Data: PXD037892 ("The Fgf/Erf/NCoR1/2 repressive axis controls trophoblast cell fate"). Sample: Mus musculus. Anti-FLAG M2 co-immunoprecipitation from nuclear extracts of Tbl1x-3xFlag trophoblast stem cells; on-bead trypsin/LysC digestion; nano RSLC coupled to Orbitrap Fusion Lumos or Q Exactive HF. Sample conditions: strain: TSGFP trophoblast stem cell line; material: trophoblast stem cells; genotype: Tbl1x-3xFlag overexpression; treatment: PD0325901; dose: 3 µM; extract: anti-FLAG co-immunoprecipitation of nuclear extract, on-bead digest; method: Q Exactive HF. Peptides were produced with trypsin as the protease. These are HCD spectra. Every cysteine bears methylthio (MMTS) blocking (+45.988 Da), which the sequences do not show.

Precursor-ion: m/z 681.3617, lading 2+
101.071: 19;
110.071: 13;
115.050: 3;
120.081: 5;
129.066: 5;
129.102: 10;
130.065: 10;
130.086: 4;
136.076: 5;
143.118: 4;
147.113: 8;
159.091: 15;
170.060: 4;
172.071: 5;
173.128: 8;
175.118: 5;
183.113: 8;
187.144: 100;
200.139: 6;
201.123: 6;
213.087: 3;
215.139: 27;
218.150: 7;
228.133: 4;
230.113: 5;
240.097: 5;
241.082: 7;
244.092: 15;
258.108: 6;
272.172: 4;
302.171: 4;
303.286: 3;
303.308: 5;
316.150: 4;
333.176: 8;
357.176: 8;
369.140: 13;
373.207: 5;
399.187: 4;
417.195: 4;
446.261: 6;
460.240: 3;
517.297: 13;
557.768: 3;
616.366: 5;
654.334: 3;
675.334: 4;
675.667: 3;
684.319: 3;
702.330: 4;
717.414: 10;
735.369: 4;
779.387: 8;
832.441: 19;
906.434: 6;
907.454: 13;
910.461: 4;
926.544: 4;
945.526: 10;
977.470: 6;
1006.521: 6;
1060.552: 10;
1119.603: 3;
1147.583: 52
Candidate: TLSDLDTVALDAK, confident
Mods: none
Formula: C58H100N14O23
Calculated mass: 1360.7086 Da
Precursor error: +0.2 ppm
Explained intensity: 54%
Cleavages seen: 11 of 12
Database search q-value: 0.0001
Source protein: Centromere-associated protein E (Cenpe, Q6RT24)
Precursor neutral mass: 1360.709 Da
Stretches of unproven order: T1-L2
Assignments:
101.071: 19 (n/a);
110.071: 13 (n/a);
115.050: 3 (n/a);
120.081: 5 (n/a);
129.066: 5 (n/a);
129.102: 10 (y1-H2O);
130.065: 10 (n/a);
130.086: 4 (y1-NH3);
136.076: 5 (n/a);
143.118: 4 (n/a);
147.113: 8 (y1);
159.091: 15 (n/a);
170.060: 4 (n/a);
172.071: 5 (n/a);
173.128: 8 (n/a);
175.118: 5 (n/a);
183.113: 8 (n/a);
187.144: 100 (a2);
200.139: 6 (y2-H2O);
201.123: 6 (y2-NH3);
213.087: 3 (n/a);
215.139: 27 (b2);
218.150: 7 (y2);
228.133: 4 (n/a);
230.113: 5 (n/a);
240.097: 5 (n/a);
241.082: 7 (n/a);
244.092: 15 (n/a);
258.108: 6 (n/a);
272.172: 4 (n/a);
302.171: 4 (b3);
303.286: 3 (n/a);
303.308: 5 (n/a);
316.150: 4 (y3-NH3);
333.176: 8 (y3);
357.176: 8 (n/a);
369.140: 13 (n/a);
373.207: 5 (n/a);
399.187: 4 (b4-H2O);
417.195: 4 (b4);
446.261: 6 (y4);
460.240: 3 (n/a);
517.297: 13 (y5);
557.768: 3 (n/a);
616.366: 5 (y6);
654.334: 3 (n/a);
675.334: 4 (n/a);
675.667: 3 (n/a);
684.319: 3 (n/a);
702.330: 4 (n/a);
717.414: 10 (y7);
735.369: 4 (n/a);
779.387: 8 (n/a);
832.441: 19 (y8);
906.434: 6 (n/a);
907.454: 13 (n/a);
910.461: 4 (n/a);
926.544: 4 (n/a);
945.526: 10 (y9);
977.470: 6 (n/a);
1006.521: 6 (n/a);
1060.552: 10 (y10);
1119.603: 3 (n/a);
1147.583: 52 (y11)
Probable co-eluting peptide: DQLVTAVETQMK, charge 2, m/z 681.85; its peaks: b2 244.092, b3 357.176, y6 735.369, y8 907.454, y9 1006.521, y10 1119.603